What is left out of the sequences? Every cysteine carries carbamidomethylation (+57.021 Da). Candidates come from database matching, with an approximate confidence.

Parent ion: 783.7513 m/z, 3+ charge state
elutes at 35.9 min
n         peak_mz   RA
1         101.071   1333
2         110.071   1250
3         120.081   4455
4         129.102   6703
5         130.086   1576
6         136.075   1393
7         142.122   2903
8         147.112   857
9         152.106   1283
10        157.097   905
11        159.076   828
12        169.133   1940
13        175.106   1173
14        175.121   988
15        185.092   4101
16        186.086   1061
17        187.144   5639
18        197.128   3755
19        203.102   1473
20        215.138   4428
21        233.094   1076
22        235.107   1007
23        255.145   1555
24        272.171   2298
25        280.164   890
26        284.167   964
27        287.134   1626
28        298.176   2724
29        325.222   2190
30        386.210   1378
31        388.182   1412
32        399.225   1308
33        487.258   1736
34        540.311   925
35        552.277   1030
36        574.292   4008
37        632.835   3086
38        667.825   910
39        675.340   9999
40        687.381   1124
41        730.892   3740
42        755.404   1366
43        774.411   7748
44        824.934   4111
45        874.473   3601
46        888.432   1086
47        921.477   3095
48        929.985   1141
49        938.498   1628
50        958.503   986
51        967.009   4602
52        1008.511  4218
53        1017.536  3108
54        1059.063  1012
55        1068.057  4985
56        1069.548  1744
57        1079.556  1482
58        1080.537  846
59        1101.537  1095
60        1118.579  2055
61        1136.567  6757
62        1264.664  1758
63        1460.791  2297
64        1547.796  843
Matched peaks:
175.12  y1 +R
272.17  y2 +P
386.21  y3 +N
487.26  y4 +T
574.29  y5 +S
675.34  y6 +T
774.41  y7 +V
921.48  y8 +F
1008.51  y9 +S
1079.56  y10 +A
1136.57  y11 +G
1264.66  y12 +K
632.84  y12 2+
1460.79  y14 +PV
730.89  y14 2+
1547.80  y15 +S
824.93  y16 2+ +T
874.47  y17 2+ +V
938.50  y18 2+ +Q
967.01  y19 2+ +G
1017.54  y20 2+ +T
1068.06  y21 2+ +T
1118.58  y22 2+ +T
215.14  b2 +LT
255.15  y2-NH3
929.99  y18-NH3 2+
958.50  y19-NH3 2+
1059.06  y21-H2O 2+
197.13  b2-H2O
298.18  b3-H2O
399.23  b4-H2O
187.14  a2
157.10  int. SP-CO
159.08  int. TG
175.11  int. TT-CO
185.09  int. SP
186.09  int. GQ
203.10  int. TT
235.11  int. SF
287.13  int. TGQ
325.22  int. PVK
388.18  int. TTGQ
540.31  int. PVKGAS
101.07  Q immonium
120.08  F immonium
Candidate: LTTTGQVTSPVKGASFVTSTNPR
Probability correct: 0.99
PTMs: none
Formula: C101H169N29O35
Backbone bonds with an ion: 21 of 22
Organism: Homo sapiens
Neutral mass: 2348.232 Da
Order not fixed by the main ion series: P10-V11

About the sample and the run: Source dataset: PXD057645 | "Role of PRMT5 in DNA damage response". Sample: Homo sapiens. Sample details: treatment: untreated. Digestion: trypsin. Recorded with HCD fragmentation (instrument: Orbitrap Exploris 240).